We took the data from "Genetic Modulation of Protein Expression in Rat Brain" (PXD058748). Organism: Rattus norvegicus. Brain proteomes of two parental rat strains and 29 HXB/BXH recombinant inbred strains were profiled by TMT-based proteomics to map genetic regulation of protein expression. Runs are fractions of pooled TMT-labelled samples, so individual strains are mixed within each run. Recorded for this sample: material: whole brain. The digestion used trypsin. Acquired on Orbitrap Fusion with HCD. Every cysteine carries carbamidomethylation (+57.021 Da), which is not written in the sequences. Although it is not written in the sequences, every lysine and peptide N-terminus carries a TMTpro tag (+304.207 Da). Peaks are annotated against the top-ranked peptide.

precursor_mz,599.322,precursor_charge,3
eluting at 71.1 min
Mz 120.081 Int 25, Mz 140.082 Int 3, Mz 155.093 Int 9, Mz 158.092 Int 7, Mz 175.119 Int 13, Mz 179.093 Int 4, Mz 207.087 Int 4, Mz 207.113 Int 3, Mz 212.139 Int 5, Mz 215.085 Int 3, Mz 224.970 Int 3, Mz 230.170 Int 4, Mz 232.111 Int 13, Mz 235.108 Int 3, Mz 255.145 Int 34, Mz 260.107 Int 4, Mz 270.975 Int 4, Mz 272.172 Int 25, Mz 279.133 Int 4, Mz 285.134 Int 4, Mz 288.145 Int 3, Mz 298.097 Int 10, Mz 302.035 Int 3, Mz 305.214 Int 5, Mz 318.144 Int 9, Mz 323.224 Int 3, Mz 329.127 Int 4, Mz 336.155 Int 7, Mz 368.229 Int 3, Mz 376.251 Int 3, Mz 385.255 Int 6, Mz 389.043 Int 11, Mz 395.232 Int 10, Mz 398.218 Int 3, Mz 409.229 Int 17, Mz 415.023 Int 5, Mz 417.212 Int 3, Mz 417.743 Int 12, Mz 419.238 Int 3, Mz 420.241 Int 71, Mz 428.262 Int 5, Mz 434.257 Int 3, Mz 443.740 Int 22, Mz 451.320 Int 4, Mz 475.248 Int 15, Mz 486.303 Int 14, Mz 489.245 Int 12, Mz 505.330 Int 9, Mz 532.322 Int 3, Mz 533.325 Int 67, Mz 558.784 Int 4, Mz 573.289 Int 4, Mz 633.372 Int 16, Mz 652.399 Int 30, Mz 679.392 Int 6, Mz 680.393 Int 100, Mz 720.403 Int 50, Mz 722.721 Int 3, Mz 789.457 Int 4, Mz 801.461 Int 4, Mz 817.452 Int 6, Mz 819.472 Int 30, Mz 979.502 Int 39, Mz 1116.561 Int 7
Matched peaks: 120.081 is Imm-F, 158.092 is y1-NH3, 175.119 is y1, 207.113 is int. SF-CO, 232.111 is int. CV-CO, 235.108 is int. SF, 255.145 is y2-NH3, 260.107 is int. CV, 272.172 is y2, 285.134 is int. FH, 298.097 is int. HC, 305.214 is cleaved tag, 318.144 is int. SFT-H2O, 336.155 is int. SFT, 368.229 is y3-NH3, 385.255 is y3, 398.218 is int. LFH, 409.229 is b4++, 420.241 is b1, 486.303 is y4, 489.245 is b5++, 505.330 is a2, 533.325 is b2, 558.784 is y9++, 573.289 is b7-H2O++, 633.372 is y5, 652.399 is a3, 680.393 is b3, 720.403 is y6, 789.457 is a4, 801.461 is y7-H2O, 817.452 is b4, 819.472 is y7, 979.502 is y8, 1116.561 is y9
Proposed peptide: DLFHCVSFTIPR, probability 70%; or DLFHCVSFTLPR, probability 30%